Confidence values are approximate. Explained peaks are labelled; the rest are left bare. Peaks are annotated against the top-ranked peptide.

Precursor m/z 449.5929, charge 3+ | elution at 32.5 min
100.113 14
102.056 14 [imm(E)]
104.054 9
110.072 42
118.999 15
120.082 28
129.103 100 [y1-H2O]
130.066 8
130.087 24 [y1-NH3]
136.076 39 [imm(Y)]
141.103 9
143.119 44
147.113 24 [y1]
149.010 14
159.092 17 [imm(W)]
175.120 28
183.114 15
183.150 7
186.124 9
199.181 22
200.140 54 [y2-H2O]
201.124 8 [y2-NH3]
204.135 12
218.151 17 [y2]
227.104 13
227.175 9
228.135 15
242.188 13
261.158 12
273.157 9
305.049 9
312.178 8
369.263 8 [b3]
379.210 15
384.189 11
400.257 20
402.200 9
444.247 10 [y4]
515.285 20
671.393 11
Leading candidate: RVLWGKYPEAK (confidence 0.90)
PTMs: none | Calculated mass: 1345.7507 Da | Error: +4.6 ppm | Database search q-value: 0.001 | From protein: Exported protein (KsCSTR_42090, Q1PXH4) | Position in protein: 190-200 | Species: Kuenenia stuttgartiensis | Precursor neutral mass: 1345.757 Da

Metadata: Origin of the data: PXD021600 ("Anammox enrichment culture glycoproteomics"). The study's record names Candidatus Kuenenia stuttgartensis and Candidatus Brocadia sapporoensis. Recorded for this sample: material: enrichment culture biomass. Proteolysis: trypsin. Measured on Q Exactive (HCD).